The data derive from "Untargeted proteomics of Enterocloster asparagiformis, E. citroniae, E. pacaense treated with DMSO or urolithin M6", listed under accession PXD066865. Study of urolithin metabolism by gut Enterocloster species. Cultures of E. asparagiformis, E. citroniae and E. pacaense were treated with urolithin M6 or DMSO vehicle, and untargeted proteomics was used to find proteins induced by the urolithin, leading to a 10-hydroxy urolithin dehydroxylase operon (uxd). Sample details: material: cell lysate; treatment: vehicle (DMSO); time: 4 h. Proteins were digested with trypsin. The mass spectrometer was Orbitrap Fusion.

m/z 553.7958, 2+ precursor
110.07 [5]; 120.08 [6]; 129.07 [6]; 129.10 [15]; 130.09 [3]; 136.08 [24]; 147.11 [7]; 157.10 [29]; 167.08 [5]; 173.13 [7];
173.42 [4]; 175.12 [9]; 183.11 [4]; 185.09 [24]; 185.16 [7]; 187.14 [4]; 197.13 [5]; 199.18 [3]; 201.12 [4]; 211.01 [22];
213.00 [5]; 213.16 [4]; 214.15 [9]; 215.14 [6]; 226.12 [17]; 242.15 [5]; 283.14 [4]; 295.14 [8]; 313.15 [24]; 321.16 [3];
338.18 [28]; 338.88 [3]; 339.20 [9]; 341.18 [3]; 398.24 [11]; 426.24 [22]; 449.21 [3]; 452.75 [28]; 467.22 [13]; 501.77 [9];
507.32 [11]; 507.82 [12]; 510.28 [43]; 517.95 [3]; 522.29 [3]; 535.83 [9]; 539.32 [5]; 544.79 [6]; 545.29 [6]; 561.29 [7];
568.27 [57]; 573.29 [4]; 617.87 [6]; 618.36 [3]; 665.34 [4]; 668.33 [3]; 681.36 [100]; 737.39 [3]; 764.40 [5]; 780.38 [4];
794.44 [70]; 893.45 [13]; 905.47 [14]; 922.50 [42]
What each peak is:
136.08  Y immonium
157.10  a2
167.08  b2-H2O
175.12  y1
185.09  b2
187.14  internal LT-CO
197.13  internal LT-H2O
214.15  internal QI-CO
215.14  internal LT
226.12  internal PQ
242.15  internal QI
295.14  b3-H2O
313.15  b3
321.16  y2-NH3
338.18  y2
341.18  y5++
398.24  a4
426.24  b4
449.21  y3-H2O
452.75  y7-H2O++
467.22  y3
501.77  y8-NH3++
510.28  y8++
522.29  b5-NH3
539.32  b5
544.79  precursor-H2O++
545.29  precursor-NH3++
568.27  y4
681.36  y5
794.44  y6
905.47  y7-NH3
922.50  y7
ID: SPQILTEYR
Confidence: near certain, 99%
Modified residues: none; Calculated mass: 1105.5768 Da; Error: +0.2 ppm; Share of listed intensity explained: 76%; Bond coverage: 8 of 8; Neutral mass: 1105.577 Da